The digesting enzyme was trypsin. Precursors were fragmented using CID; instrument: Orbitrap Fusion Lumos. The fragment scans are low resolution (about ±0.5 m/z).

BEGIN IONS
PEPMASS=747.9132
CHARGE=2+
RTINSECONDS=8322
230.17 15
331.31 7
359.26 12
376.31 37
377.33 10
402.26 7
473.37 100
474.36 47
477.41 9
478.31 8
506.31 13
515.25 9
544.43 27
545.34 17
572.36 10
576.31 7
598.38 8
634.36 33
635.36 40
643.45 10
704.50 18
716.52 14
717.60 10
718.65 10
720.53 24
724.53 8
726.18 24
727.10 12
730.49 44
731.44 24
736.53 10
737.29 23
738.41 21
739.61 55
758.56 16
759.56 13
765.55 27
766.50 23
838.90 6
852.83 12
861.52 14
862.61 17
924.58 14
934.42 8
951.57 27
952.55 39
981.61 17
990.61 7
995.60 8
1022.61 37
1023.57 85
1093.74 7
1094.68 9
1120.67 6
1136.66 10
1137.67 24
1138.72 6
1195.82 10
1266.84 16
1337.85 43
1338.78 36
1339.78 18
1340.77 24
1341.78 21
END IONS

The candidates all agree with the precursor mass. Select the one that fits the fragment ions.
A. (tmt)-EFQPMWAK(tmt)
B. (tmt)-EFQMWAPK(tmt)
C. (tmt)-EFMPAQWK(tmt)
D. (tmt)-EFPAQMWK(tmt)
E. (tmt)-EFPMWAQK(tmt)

Choose B, (tmt)-EFQMWAPK(tmt).

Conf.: near certain
Assigned peaks: 376.31 (y1); 473.37 (y2); 544.43 (y3); 730.49 (y4); 861.52 (y5); 1136.66 (y7); 359.26 (b1); 506.31 (b2); 634.36 (b3); 765.55 (b4); 951.57 (b5); 1022.61 (b6); 934.42 (b5-NH3); 331.31 (a1); 377.33 (y1 isotope); 731.44 (y4 isotope)